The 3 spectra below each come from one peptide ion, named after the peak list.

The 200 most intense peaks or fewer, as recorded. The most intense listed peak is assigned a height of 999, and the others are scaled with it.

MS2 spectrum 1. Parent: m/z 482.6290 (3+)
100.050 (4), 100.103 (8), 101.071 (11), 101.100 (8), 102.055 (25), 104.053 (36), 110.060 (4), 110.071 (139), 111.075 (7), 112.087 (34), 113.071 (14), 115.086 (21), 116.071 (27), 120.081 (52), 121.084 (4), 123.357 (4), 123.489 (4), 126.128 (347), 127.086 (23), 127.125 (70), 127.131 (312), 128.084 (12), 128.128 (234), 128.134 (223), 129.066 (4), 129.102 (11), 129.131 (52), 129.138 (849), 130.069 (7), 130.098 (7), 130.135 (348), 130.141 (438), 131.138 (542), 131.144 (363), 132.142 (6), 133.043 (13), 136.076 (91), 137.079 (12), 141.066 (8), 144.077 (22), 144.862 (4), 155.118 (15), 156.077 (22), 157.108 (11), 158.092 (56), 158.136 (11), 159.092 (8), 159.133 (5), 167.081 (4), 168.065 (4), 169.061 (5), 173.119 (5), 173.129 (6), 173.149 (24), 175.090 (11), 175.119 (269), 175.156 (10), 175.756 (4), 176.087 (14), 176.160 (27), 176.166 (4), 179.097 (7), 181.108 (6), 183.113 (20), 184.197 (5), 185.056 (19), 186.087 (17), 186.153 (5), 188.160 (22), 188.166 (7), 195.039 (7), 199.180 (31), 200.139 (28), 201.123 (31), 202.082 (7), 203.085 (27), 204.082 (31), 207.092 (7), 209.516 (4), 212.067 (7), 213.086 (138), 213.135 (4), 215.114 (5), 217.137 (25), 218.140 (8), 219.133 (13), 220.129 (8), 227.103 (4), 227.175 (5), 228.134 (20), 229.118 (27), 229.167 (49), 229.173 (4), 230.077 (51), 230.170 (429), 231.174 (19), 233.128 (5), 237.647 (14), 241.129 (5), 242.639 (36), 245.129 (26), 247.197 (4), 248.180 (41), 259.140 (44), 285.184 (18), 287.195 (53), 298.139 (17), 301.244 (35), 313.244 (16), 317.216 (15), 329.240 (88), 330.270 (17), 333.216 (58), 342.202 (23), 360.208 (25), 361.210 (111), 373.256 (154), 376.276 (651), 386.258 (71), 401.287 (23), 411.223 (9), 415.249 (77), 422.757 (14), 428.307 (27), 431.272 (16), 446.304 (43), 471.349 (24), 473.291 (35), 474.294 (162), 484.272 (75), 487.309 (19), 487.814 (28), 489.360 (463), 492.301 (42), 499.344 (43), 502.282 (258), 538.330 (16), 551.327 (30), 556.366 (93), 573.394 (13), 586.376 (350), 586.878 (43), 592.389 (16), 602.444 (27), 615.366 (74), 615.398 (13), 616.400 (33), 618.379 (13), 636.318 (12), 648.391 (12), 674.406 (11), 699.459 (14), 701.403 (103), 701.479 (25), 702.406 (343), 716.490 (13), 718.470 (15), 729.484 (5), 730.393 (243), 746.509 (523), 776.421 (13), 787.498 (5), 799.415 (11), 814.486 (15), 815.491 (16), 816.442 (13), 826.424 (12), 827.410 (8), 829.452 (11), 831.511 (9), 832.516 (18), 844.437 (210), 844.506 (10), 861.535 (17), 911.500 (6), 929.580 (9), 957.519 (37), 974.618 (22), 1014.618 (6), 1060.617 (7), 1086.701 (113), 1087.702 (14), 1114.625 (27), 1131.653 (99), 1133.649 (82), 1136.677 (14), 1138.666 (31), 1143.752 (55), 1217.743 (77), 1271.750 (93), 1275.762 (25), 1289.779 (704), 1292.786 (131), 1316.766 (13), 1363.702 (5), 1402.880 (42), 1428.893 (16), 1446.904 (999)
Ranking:
1. (+229.16)-GQSLDNLIK(+229.16) [firm]
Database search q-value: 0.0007
Labelled peaks: 101.071 is imm(Q), 126.128 is tag reporter, 127.125 is tag reporter, 127.131 is tag reporter, 128.128 is tag reporter, 128.134 is tag reporter, 129.131 is tag reporter, 129.138 is tag reporter, 130.135 is tag reporter, 130.141 is tag reporter, 131.138 is tag reporter, 131.144 is tag reporter, 132.142 is tag reporter M+1, 230.170 is tag ion, 231.174 is tag ion M+1, 287.195 is b1, 376.276 is y1, 415.249 is b2, 471.349 is y2-H2O, 484.272 is b3-H2O, 489.360 is y2, 502.282 is b3, 602.444 is y3, 615.366 is b4, 699.459 is y4-NH3, 716.490 is y4, 730.393 is b5, 814.486 is y5-NH3, 816.442 is a6, 826.424 is b6-H2O, 827.410 is b6-NH3, 831.511 is y5, 844.437 is b6, 957.519 is b7

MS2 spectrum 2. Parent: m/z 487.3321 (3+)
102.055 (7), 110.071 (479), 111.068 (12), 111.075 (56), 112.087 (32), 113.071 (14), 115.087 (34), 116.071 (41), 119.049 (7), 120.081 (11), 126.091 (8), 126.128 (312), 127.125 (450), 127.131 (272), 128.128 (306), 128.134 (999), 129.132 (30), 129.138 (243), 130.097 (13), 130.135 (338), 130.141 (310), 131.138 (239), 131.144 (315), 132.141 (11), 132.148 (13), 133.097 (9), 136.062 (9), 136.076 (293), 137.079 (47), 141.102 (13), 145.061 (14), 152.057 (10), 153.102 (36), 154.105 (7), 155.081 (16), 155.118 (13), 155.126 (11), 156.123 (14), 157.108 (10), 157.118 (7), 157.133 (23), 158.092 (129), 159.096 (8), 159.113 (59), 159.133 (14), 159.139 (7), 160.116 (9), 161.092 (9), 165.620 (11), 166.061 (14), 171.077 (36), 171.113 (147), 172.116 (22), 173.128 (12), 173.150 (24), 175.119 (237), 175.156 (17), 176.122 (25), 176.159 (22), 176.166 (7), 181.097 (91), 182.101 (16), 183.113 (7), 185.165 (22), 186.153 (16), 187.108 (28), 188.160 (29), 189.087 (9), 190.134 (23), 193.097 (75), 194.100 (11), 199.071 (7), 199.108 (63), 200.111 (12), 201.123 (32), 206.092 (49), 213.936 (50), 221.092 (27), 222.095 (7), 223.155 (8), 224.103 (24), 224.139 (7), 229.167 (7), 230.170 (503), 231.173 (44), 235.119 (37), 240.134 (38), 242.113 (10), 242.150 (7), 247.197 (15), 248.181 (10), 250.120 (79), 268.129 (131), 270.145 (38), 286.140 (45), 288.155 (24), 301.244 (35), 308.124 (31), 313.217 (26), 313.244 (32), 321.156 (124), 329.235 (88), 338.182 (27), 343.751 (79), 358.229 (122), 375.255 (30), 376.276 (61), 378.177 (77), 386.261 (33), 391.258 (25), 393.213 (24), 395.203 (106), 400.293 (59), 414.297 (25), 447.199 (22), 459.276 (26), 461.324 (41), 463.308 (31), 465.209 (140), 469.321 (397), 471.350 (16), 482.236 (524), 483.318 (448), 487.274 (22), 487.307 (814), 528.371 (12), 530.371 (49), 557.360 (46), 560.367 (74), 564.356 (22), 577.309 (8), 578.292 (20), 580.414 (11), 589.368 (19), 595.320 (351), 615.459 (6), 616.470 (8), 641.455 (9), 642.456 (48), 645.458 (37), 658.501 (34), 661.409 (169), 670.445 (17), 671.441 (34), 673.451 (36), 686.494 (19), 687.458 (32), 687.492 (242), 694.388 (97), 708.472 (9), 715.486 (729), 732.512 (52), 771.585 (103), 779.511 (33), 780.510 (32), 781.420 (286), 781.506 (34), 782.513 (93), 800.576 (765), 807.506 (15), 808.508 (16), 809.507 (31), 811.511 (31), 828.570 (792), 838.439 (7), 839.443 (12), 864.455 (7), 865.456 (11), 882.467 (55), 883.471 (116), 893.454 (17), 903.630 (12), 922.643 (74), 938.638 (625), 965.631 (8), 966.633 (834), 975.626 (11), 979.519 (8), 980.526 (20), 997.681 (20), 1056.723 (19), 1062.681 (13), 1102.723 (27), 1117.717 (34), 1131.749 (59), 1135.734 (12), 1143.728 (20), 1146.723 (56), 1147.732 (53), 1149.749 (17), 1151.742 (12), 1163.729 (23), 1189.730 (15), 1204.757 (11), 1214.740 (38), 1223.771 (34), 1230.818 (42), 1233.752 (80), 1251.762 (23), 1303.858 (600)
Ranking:
1. (+229.16)-VK(+229.16)IPTSK(+229.16) [good]
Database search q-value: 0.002
Labelled peaks: 126.128 is tag reporter, 127.125 is tag reporter, 127.131 is tag reporter, 128.128 is tag reporter, 128.134 is tag reporter, 129.132 is tag reporter, 129.138 is tag reporter, 130.135 is tag reporter, 130.141 is tag reporter, 131.138 is tag reporter, 131.144 is tag reporter, 132.141 is tag reporter M+1, 132.148 is tag reporter M+1, 223.155 is y2-H2O++, 230.170 is tag ion, 231.173 is tag ion M+1, 301.244 is a1, 329.235 is b1, 343.751 is b2++, 376.276 is y1, 400.293 is b3++, 463.308 is y2, 564.356 is y3, 658.501 is a2, 661.409 is y4, 686.494 is b2, 771.585 is a3, 997.681 is b5, 1131.749 is y6

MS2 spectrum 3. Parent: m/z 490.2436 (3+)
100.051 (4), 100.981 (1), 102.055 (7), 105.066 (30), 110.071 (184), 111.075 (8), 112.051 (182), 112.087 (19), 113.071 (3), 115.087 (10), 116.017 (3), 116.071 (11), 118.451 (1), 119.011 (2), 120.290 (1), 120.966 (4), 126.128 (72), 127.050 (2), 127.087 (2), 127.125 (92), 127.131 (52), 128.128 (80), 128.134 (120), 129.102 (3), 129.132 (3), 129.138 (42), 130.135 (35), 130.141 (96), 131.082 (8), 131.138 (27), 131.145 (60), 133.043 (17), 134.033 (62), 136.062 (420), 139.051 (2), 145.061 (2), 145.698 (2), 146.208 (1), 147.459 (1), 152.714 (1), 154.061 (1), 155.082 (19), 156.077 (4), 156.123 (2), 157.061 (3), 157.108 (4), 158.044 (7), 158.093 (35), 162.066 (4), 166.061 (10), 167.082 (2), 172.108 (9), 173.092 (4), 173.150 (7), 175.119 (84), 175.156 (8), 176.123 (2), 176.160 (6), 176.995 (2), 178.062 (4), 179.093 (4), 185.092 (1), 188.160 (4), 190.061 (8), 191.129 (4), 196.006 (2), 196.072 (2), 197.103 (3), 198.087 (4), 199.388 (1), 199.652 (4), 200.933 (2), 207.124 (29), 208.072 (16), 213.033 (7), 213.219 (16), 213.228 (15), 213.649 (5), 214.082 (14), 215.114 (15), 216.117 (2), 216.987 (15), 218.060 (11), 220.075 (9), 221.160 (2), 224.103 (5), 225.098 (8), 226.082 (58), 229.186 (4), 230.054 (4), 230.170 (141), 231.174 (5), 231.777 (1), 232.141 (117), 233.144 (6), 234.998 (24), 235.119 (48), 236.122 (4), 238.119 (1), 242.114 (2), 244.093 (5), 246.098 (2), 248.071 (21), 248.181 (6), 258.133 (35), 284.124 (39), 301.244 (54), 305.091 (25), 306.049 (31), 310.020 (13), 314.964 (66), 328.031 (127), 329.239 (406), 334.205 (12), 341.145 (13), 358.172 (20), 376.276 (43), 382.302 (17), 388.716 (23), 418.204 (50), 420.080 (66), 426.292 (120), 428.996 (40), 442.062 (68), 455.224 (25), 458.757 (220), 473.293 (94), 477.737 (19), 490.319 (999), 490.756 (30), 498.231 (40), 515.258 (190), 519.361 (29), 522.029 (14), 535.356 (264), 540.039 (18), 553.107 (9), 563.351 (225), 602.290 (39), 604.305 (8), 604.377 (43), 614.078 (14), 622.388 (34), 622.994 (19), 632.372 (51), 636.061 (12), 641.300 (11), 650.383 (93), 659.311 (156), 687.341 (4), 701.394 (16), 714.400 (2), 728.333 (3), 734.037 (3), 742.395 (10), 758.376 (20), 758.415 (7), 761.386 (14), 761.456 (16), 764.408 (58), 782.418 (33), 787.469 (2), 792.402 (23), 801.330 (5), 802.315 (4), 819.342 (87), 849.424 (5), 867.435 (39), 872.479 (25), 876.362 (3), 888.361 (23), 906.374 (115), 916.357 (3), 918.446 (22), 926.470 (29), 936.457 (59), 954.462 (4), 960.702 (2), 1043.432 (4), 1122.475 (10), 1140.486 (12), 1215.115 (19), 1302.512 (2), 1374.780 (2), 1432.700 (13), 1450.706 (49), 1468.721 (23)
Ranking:
1. (+229.16)-VPHSC(+57.02)GSPGEGR [firm]
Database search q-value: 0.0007
Labelled peaks: 102.055 is imm(E), 110.071 is imm(H), 111.075 is imm(H) M+1, 112.087 is imm(R-NH3), 126.128 is tag reporter, 127.050 is int(GS-H2O), 127.087 is int(PG-CO), 127.125 is tag reporter, 127.131 is tag reporter, 128.128 is tag reporter, 128.134 is tag reporter, 129.132 is tag reporter, 129.138 is tag reporter, 130.135 is tag reporter, 130.141 is tag reporter, 131.138 is tag reporter, 131.145 is tag reporter, 133.043 is imm(C(cam)), 145.061 is int(GS), 155.082 is int(PG), 157.108 is y1-H2O, 158.093 is y1-NH3, 167.082 is int(SP-H2O), 175.119 is y1, 176.123 is y1 M+1, 185.092 is int(SP), 197.103 is int(HS-CO), 207.124 is int(PH-CO), 215.114 is y2-NH3, 216.117 is y2-NH3 M+1, 218.060 is int(C(+57.02)G), 220.075 is int(SC(+57.02)-CO), 224.103 is int(GSP-H2O), 225.098 is int(HS), 226.082 is int(GEG-H2O), 230.170 is tag ion, 231.174 is tag ion M+1, 232.141 is y2, 233.144 is y2 M+1, 235.119 is int(PH), 236.122 is int(PH) M+1, 242.114 is int(GSP), 244.093 is int(GEG), 248.071 is int(SC(+57.02)), 258.133 is y5++, 284.124 is int(PGE), 301.244 is a1, 305.091 is int(SC(+57.02)G), 329.239 is b1, 341.145 is int(PGEG), 418.204 is y4, 426.292 is b2, 477.737 is b7++, 498.231 is y5-NH3, 515.258 is y5, 535.356 is a3, 563.351 is b3, 602.290 is y6, 622.388 is a4, 632.372 is b4-H2O, 641.300 is y7-H2O, 650.383 is b4, 659.311 is y7, 792.402 is b5-H2O, 801.330 is y8-H2O, 802.315 is y8-NH3, 819.342 is y8, 849.424 is b6-H2O, 867.435 is b6, 888.361 is y9-H2O, 906.374 is y9, 926.470 is a7, 936.457 is b7-H2O, 954.462 is b7, 1043.432 is y10, 1122.475 is y11-H2O, 1140.486 is y11, 1468.721 is precursor

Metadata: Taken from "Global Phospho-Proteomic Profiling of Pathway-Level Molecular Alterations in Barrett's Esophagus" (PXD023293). The sample is from Homo sapiens. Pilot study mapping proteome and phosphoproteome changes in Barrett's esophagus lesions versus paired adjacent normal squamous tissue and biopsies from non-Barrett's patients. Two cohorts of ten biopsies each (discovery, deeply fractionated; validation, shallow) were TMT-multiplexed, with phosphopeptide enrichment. Digest: trypsin. Instrument | Q Exactive HF-X. The peak lists were processed by MaxQuant, which moves fragments of known charge to their 1+ m/z.